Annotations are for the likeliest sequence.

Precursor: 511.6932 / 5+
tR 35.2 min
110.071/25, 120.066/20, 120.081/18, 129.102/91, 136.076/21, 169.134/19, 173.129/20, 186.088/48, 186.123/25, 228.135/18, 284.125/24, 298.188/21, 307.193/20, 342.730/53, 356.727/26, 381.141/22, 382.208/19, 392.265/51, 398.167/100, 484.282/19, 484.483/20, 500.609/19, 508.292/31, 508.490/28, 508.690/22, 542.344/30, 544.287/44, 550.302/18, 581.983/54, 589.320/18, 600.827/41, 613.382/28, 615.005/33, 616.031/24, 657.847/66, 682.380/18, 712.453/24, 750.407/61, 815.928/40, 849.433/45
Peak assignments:
- imm(H), 110.071
- a2, 173.129
- GK internal, 186.123
- b6-H2O++, 298.188
- b6++, 307.193
- b7++, 356.727
- y13+++, 500.609
- p-NH3^5, 508.292
- p-NH3^5 isotope, 508.490
- p-NH3^5 2nd isotope, 508.690
- b5, 542.344
- y14+++, 544.287
- y9++, 550.302
- y15+++, 581.983
- y10++, 600.827
- b6, 613.382
- y16+++, 615.005
- y11++, 657.847
- b7, 712.453
- y13++, 750.407
- y14++, 815.928
Match: SLRGKAVVLMGKNTMMRKAIRGH
Certainty: 90%
Modifications: none; Chemical formula: C108H196N38O27S3; Monoisotopic mass: 2553.4294 Da; Intensity explained: 51%; Backbone bonds with an ion: 9 of 22; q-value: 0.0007; Protein match: Large ribosomal subunit protein uL10 (RPLP0, P05388); Residues: 46-68; Neutral mass: 2553.430 Da; Order not shown by the fragments: S1-K5, G11-K12, M15-H23

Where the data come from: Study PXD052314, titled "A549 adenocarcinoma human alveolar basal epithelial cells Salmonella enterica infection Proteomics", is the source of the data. Organisms in this study: Escherichia coli and Homo sapiens. Recorded for this sample: strain: A549; material: cells. Protease digestion: not performed. Spectra were recorded on Orbitrap Exploris 480 using HCD fragmentation.